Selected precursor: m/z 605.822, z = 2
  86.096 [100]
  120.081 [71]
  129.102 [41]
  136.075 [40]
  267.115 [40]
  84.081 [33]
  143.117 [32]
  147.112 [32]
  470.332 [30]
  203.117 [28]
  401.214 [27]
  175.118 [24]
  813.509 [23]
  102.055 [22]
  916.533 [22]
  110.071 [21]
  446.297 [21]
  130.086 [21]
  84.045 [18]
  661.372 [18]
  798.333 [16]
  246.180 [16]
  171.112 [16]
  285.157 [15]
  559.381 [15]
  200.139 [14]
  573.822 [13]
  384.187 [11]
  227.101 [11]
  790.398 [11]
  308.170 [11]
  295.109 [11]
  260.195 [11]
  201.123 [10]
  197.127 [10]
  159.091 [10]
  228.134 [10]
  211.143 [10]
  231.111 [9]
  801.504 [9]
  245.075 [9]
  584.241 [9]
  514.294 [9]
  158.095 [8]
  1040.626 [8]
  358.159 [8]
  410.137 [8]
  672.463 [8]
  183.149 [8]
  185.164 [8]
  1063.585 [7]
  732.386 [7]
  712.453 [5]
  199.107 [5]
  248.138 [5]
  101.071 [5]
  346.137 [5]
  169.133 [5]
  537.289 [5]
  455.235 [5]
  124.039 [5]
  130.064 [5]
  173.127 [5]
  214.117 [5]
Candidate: M(ox)FDEIISLVK
ID confidence: 0.70
Next best: M(ox)FDEIISIVK (0.30)
Mass alone cannot separate the I and L versions.
Fragment matches for the first candidate: immonium E-H2O = 84.045 | immonium K-NH3 = 84.081 | immonium L/I = 86.096 | immonium E = 102.055 | immonium F = 120.081 | y1-H2O = 129.102 | y1-NH3 = 130.086 | y1 = 147.112 | b2-CH4SO = 231.111 | y2 = 246.180 | a2 = 267.115 | b2 = 295.109 | b3-CH4SO = 346.137 | internal DEI = 358.159 | b3 = 410.137 | y4 = 446.297 | y5 = 559.381 | parent-CH4SO(2+) = 573.822 | y6 = 672.463 | y7 = 801.504 | y8 = 916.533

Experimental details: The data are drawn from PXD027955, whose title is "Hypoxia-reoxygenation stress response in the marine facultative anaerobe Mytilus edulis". The analysed material came from Mytilus edulis. Sample details: material: digestive gland mitochondria; extract: phosphoprotein enrichment; treatment: normoxic control. Proteins were proteolysed with trypsin. Note that the instrument was Q Exactive.